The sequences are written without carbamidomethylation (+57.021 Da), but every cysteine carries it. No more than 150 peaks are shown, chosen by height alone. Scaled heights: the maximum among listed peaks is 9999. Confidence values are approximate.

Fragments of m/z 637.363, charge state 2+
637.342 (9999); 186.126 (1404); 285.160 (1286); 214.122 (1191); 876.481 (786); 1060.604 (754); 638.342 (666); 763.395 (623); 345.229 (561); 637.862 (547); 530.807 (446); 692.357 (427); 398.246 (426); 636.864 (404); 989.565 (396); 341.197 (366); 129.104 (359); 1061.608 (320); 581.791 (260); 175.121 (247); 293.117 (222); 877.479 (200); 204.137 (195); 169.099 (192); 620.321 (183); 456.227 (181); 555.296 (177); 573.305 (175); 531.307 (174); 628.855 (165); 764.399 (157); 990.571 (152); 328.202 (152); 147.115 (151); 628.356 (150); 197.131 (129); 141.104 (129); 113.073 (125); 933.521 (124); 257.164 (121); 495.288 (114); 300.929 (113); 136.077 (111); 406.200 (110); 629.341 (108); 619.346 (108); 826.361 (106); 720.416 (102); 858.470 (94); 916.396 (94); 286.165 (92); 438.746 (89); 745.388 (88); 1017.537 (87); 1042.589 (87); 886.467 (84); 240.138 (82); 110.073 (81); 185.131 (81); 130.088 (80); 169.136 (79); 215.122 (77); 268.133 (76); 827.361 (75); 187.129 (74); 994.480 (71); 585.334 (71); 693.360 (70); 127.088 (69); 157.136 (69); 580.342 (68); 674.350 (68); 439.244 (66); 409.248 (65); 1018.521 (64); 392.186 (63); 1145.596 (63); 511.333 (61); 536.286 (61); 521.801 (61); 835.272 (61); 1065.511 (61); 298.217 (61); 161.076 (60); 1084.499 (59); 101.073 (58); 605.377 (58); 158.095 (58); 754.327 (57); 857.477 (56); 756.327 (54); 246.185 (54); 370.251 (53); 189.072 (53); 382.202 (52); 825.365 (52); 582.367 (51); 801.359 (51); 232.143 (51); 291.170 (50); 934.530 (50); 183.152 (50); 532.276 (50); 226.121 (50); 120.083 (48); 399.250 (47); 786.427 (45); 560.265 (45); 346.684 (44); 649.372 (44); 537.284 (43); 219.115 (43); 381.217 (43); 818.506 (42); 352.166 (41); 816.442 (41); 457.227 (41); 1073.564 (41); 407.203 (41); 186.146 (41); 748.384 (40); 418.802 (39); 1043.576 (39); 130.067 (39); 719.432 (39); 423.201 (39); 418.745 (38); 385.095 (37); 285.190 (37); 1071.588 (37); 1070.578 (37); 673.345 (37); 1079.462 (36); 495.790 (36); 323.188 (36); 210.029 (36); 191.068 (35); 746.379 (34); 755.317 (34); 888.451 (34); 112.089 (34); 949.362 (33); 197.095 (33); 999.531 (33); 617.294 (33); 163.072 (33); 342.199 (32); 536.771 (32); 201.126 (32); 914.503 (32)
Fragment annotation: y1 +K 147.12, y2 +G 204.14, y3 +H 341.20, y4 +D 456.23, y5 +V 555.30, y6 +H 692.36, y6²⁺ 346.68, y7 +A 763.40, y7²⁺ 382.20, y8 +I 876.48, y8²⁺ 438.75, y9 +I 989.57, y9²⁺ 495.29, y10 +A 1060.60, y10²⁺ 530.81, y11²⁺ +V 580.34, b2 +NV 214.12, b3 +A 285.16, b4 +I 398.25, b5 +I 511.33, b6 +A 582.37, b7 +H 719.43, b8 +V 818.51, b9 +D 933.52, y1-H2O 129.10, y1-NH3 130.09, y3-H2O 323.19, y6-H2O 674.35, y7-H2O 745.39, y8-H2O 858.47, y10-H2O 1042.59, y10-NH3 1043.58, y10-H2O²⁺ 521.80, b2-NH3 197.10, b3-NH3 268.13, b4-NH3 381.22, a2 186.13, a3 257.16, a4 370.25, precursor-H2O²⁺ 628.36, precursor-NH3²⁺ 628.86, internal AI-CO 157.14, internal AI 185.13, internal AII 298.22, internal HVD 352.17, H immonium 110.07, a2+i 187.13, b3+i 286.17, y3+i 342.20, b4+i 399.25, y8²⁺+i 439.24, y4+i 457.23, y9²⁺+i 495.79, y10²⁺+i 531.31, y6+i 693.36, y7+i 764.40, y8+i 877.48, b9+i 934.53, y9+i 990.57, y10+i 1061.61
Matches:
1. NVAIIAHVDHGK | very high
Modifications: none | Molecular formula: C56H92N18O16 | Calculated monoisotopic mass: 1272.6939 Da | Share of listed intensity explained: 41% | Backbone bonds with an ion: 11 of 11 | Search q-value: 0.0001 | Neutral mass: 1272.711 Da | Order not fixed by the main ion series: none

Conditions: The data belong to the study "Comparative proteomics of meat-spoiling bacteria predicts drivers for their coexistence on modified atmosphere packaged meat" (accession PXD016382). Conditions of this sample: material: bacterial cells; medium: meat simulation medium; time: exponential growth phase. The proteins underwent trypsin digestion. Acquired on Q Exactive HF-X with HCD.